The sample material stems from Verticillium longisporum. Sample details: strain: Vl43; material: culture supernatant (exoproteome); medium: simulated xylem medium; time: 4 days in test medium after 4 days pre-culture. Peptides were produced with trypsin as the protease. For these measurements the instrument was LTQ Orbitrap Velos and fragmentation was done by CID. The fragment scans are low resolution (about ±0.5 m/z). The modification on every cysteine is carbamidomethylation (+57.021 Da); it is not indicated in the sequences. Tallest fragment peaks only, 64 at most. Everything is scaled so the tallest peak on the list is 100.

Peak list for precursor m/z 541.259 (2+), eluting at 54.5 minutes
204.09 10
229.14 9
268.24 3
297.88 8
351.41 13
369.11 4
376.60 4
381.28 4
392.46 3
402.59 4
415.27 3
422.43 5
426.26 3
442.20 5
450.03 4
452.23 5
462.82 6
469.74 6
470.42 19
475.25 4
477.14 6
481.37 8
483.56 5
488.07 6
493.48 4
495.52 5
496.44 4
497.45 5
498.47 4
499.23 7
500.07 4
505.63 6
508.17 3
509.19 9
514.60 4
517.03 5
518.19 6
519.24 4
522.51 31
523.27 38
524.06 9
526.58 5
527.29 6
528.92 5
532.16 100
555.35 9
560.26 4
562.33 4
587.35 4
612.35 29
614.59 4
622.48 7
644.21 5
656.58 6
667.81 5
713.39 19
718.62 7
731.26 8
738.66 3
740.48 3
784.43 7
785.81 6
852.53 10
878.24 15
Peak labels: y2 at 204.09 | y3 at 351.41 | b3 at 369.11 | a4 at 442.20 | b4-H2O at 452.23 | b4 at 470.42 | y4-NH3 at 481.37 | b5-H2O at 509.19 | b5 at 527.29 | prec-H2O++ at 532.16 | y5 at 555.35 | y6 at 612.35 | y7 at 713.39 | b7 at 731.26 | y8 at 784.43 | b8 at 878.24
Assignment: (pyro)-QWATGGFFGK (99%)
Intensity explained: 47%; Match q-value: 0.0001; Neutral mass: 1080.503 Da